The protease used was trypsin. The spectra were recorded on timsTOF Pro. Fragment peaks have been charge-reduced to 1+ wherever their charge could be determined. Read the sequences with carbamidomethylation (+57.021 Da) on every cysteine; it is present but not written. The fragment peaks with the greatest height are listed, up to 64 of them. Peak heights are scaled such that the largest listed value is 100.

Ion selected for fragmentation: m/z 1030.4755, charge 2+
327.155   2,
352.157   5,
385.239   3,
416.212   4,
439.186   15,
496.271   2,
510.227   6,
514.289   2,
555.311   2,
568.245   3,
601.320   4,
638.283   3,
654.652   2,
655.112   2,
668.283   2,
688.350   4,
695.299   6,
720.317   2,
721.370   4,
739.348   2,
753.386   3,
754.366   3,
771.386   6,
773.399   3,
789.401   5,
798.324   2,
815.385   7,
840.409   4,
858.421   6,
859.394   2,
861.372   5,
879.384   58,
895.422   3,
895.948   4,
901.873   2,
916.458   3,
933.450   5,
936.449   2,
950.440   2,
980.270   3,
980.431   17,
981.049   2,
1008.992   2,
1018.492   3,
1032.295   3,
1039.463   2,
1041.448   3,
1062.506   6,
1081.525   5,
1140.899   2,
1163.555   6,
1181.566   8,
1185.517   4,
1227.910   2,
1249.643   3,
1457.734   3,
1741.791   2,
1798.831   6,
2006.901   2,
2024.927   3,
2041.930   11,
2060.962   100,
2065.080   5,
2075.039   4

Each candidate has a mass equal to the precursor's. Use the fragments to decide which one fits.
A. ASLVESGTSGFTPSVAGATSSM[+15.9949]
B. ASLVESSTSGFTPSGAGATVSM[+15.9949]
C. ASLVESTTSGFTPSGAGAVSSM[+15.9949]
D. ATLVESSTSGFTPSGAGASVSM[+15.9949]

D - ATLVESSTSGFTPSGAGASVSM[+15.9949]. Number of matched b and y ions: 0 for A, 1 for B, 10 for C and 14 for D.

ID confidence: 0.99
Identified fragments: 352.16 is y3; 439.19 is y4; 510.23 is y5; 638.28 is y7; 695.30 is y8; 879.38 is y10; 980.43 is y11; 385.24 is b4; 514.29 is b5; 601.32 is b6; 688.35 is b7; 789.40 is b8; 933.45 is b10; 1181.57 is b12; 815.39 is y10-64; 861.37 is y10-18; 496.27 is b5-18; 771.39 is b8-18; 858.42 is b9-18; 1062.51 is b11-18; 1163.56 is b12-18